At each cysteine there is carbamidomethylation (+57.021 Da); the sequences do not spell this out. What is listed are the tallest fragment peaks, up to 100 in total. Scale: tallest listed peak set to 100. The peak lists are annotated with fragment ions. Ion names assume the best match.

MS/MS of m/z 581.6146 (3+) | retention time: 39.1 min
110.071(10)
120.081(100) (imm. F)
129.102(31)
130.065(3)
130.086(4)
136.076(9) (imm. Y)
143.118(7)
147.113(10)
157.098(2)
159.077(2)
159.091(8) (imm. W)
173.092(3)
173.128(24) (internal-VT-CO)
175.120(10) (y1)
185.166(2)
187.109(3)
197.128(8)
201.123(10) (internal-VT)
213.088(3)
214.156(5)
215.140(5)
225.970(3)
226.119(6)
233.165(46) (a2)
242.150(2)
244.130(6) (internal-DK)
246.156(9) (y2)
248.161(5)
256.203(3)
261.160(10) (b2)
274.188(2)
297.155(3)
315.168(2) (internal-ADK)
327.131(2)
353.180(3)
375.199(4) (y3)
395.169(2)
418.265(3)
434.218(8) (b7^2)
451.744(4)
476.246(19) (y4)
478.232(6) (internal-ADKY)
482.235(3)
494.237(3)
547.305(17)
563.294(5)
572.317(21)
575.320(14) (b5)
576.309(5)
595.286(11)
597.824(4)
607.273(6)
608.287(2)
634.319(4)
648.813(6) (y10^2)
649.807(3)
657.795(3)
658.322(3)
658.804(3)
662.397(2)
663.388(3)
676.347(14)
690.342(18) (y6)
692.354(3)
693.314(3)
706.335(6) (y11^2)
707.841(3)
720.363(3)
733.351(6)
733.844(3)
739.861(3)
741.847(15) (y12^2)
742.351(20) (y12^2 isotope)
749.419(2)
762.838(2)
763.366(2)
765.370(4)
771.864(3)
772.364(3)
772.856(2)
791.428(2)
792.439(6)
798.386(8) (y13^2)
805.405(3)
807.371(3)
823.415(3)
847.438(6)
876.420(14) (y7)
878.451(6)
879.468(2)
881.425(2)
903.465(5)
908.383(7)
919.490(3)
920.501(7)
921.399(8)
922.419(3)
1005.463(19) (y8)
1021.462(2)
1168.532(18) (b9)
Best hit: FLADKYEWDVTEAR
Estimated confidence: highly likely, 90%
Modified residues: none
Molecular formula: C80H115N19O25
Theoretical neutral mass: 1741.8312 Da
Precursor mass error: -5.3 ppm
Intensity explained: 53%
Cleavages seen: 13 of 13
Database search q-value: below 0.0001
Precursor neutral mass: 1741.822 Da

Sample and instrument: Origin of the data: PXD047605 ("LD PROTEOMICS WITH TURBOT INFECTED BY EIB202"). This sample is of Scophthalmus maximus origin. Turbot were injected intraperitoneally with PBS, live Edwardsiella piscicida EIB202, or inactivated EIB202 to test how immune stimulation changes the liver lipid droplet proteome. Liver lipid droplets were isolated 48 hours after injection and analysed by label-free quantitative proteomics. Experimental condition: material: liver lipid droplets; time: 48 hours post-injection; treatment: PBS injection (control). The protease used was trypsin. Fragmentation was carried out by HCD, with Q Exactive HF as the instrument.